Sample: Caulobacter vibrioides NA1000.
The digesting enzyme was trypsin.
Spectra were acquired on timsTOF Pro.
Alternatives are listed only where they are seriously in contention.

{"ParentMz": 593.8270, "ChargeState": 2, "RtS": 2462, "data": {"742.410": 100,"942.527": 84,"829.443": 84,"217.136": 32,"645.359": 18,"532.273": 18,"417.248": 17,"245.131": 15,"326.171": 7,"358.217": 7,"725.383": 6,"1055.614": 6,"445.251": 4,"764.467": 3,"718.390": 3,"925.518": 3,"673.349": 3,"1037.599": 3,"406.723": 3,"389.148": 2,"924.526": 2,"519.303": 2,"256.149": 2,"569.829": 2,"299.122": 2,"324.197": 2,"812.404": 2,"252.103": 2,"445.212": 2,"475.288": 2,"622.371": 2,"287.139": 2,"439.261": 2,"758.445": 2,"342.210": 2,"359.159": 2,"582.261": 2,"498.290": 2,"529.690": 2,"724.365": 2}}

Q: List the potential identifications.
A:
#1 MILSPLDLER (prob. 0.99)

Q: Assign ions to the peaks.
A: 217.136: a(2); 245.131: b(2); 287.139: y(2)-NH3; 326.171: int(PLD); 358.217: b(3); 417.248: y(3); 445.251: b(4); 519.303: y(9)-H2O++; 532.273: y(4); 645.359: y(5); 725.383: y(6)-NH3; 742.410: y(6); 829.443: y(7); 924.526: y(8)-H2O; 942.527: y(8); 1037.599: y(9)-H2O; 1055.614: y(9)

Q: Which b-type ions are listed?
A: b2, b3 and b4.

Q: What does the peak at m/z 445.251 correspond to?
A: The ion b(4) gives the peak at m/z 445.251; it corresponds to the first 4 residues (MILS), charge 1+.